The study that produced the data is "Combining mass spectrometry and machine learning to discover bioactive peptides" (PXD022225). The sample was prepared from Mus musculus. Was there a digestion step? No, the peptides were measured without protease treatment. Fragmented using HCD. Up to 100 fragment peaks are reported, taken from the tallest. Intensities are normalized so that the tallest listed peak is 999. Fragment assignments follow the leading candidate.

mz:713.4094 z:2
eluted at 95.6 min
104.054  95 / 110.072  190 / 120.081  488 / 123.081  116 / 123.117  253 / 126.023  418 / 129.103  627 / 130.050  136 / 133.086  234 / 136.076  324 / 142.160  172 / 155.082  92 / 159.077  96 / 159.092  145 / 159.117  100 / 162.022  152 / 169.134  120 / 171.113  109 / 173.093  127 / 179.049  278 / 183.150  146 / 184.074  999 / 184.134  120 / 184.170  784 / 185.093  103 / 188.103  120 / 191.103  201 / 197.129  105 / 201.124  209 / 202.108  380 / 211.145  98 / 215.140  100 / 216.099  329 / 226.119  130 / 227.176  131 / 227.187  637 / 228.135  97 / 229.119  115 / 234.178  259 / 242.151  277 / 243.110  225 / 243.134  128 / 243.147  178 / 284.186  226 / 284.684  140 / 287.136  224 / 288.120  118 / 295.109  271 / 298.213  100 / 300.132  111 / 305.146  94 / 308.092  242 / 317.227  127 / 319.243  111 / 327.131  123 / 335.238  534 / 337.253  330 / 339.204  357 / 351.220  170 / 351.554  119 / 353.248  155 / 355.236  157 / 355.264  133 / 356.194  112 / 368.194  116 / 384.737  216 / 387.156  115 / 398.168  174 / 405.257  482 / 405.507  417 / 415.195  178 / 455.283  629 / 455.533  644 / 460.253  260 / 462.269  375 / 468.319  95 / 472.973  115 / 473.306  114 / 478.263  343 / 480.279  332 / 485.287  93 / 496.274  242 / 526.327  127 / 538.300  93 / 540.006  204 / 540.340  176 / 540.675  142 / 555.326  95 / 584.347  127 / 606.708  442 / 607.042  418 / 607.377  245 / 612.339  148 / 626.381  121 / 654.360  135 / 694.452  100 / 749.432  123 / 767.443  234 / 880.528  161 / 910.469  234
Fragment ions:
767.443 b(9)
287.136 y(3)-H2O
191.103 y(2)
415.195 y(4)-H2O
880.528 b(10)
654.360 b(8)
173.093 y(2)-H2O
749.432 b(9)-H2O
288.120 y(3)-NH3
171.113 b(2)
228.135 b(3)
305.146 y(3)
Best match: IGGGQGIALIIQNTA
Match confidence: highly likely, 90%
Other candidates: none found
PTMs: none
Molecular formula: C62H108N18O20
Precursor error: +3.9 ppm
Share of listed intensity explained: 8%
Cleavages seen: 7 of 14
Species: Mus musculus
Stretches of unproven order: I1-G2, G4-A8, I11-Q12, T14-A15